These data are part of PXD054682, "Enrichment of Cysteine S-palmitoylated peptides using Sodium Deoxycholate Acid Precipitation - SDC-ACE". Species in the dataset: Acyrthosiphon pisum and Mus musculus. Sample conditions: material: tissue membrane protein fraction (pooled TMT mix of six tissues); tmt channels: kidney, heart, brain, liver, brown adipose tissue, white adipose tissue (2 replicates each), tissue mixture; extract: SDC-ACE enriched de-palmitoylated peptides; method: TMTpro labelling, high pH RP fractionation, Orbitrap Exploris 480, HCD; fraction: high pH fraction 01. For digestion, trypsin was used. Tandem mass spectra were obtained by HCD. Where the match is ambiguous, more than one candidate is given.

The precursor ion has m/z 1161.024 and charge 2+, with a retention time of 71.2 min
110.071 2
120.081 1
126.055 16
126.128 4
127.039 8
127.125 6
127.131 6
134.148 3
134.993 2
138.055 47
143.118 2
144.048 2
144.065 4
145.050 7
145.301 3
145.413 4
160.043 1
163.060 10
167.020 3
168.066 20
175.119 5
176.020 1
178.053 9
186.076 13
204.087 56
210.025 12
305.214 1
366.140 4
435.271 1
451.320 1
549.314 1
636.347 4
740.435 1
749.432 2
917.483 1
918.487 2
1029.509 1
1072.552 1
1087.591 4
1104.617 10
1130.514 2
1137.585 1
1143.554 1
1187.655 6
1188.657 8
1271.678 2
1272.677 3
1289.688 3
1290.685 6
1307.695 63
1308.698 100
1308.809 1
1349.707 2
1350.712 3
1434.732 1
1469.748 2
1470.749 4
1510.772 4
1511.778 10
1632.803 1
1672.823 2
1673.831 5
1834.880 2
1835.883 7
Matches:
#1 GIAN(HexNAc2Hex5)LSNFIR - probable
Modifications: an N-glycan of composition HexNAc2Hex5 on N4 | Monoisotopic mass: 2320.0316 Da | Matched intensity: 66% | Neutral mass: 2320.033 Da
Ion assignments: imm F 120.081, ox HexNAc fragment 138.055, a2+ 143.118, ox HexNAc fragment 144.065, ox HexNAc-2H2O 168.066, y1+ 175.119, ox HexNAc-H2O 186.076, ox HexNAc 204.087, ox HexHexNAc 366.140, y3+ 435.271, y4+ 549.314, y5+ 636.347, y6+ 749.432, y8-NH3+ 917.483, Y0+ 1104.617, Y1+ 1307.695, Y1+ iso1 1308.698, Y2+ 1510.772, Y3+ 1672.823, Y4+ 1834.880